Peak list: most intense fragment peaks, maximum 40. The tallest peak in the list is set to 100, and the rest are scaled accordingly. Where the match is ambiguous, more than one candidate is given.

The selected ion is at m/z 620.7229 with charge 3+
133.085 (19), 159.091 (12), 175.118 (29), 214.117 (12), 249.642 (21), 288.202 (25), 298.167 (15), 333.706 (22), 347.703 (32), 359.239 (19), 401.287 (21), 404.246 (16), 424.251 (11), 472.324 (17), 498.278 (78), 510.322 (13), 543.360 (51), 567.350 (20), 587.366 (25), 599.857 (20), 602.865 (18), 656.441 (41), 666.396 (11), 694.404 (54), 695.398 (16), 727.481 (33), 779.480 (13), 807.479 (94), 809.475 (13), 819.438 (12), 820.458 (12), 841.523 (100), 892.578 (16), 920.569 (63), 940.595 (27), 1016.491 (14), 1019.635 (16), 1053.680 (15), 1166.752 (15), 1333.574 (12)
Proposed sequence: RNINPVLLVNALALAIR - 0.99
Mods: none; Molecular formula: C84H150N26O21; Calculated monoisotopic mass: 1859.1469 Da; Matched intensity: 77%; Protein: Fat-body protein 1 (Fbp1, Q04691); Protein positions: 137-153; Protein's organism: Drosophila melanogaster; Measured neutral mass: 1859.147 Da
Explained peaks:
* 175.12 = y1
* 214.12 = internal VN
* 249.64 = b4^2
* 288.20 = y2
* 298.17 = b5^2
* 347.70 = b6^2
* 359.24 = y3
* 404.25 = b7^2
* 472.32 = y4
* 498.28 = b4
* 510.32 = b9^2
* 543.36 = y5
* 567.35 = b10^2
* 602.87 = b11^2
* 656.44 = y6
* 694.40 = b6
* 727.48 = y7
* 807.48 = b7
* 841.52 = y8
* 920.57 = b8
* 940.60 = y9
* 1019.64 = b9
* 1053.68 = y10
* 1166.75 = y11

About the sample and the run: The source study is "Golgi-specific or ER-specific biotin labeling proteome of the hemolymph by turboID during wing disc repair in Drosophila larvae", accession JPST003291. The sample material stems from Drosophila melanogaster. Recorded for this sample: material: larval hemolymph; genotype: fat body Mgat2-V5-TurboID (Golgi-targeted); treatment: wing disc ablation. Proteolysis: trypsin. Note that the data were acquired on Q Exactive with HCD fragmentation.